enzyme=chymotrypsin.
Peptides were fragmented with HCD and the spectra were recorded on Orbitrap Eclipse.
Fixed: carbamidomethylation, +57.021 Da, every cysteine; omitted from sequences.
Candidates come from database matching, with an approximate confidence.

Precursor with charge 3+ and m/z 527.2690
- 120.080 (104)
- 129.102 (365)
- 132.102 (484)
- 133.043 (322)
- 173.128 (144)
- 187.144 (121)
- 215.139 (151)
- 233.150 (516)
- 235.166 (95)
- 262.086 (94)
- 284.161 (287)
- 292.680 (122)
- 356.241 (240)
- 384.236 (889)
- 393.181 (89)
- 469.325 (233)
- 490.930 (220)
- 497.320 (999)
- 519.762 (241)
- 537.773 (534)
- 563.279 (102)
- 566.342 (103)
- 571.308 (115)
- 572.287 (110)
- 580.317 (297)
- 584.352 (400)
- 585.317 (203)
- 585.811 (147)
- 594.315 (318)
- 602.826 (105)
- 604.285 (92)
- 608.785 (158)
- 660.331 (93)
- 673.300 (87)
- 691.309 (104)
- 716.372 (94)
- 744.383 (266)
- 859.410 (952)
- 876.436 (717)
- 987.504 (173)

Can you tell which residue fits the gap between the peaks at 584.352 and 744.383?
Peak-to-peak difference 160.031; matches cysteine (C) with carbamidomethylation, residue mass 160.031.

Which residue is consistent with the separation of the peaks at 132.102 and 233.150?
Measured gap 101.048 versus residue mass 101.048: a match to threonine (T).

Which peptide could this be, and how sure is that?
- RQVISCDKSICTL (0.99)

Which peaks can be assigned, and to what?
* 497.320 = b4
* 859.410 = b7
* 384.236 = b3
* 537.773 = b9^2
* 233.150 = y2
* 132.102 = y1
* 584.352 = b5
* 133.043 = imm(C(cam))
* 594.315 = b10^2
* 744.383 = b6
* 356.241 = a3
* 469.325 = a4
* 987.504 = b8
* 215.139 = y2-18
* 292.680 = b5^2
* 566.342 = b5-18
* 262.086 = internal CT
* 393.181 = y3